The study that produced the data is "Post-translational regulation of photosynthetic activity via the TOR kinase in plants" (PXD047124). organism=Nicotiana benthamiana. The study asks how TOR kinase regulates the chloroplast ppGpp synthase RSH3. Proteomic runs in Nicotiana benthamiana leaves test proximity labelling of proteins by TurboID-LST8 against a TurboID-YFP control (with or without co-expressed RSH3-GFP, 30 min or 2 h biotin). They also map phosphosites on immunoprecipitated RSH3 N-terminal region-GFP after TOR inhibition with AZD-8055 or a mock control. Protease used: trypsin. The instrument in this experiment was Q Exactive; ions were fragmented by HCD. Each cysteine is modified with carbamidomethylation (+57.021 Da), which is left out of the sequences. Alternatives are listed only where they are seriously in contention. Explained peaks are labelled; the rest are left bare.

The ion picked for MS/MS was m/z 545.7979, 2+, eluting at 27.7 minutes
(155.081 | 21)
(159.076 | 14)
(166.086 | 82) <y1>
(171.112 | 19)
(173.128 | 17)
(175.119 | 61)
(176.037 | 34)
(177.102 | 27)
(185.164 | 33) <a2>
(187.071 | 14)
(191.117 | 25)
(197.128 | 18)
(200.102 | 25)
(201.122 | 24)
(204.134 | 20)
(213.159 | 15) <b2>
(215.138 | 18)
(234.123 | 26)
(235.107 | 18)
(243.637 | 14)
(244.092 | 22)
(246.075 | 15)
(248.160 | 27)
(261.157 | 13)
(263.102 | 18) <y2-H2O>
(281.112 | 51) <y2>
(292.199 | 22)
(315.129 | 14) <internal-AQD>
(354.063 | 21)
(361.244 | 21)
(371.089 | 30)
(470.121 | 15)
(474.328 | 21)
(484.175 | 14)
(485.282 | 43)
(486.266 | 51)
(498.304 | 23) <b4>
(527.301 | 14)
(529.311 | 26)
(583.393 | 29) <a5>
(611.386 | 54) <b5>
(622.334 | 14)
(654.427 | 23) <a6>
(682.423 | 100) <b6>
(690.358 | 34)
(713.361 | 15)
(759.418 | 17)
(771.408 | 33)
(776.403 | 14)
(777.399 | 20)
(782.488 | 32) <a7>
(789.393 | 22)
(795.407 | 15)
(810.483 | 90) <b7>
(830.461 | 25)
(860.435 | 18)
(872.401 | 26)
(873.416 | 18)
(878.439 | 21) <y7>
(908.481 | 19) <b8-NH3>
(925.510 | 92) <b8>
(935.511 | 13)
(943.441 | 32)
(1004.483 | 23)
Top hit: LVREIAQDF
P(correct): 99%
Modified residues: none
Chemical formula: C49H79N13O15
Monoisotopic mass: 1089.5819 Da
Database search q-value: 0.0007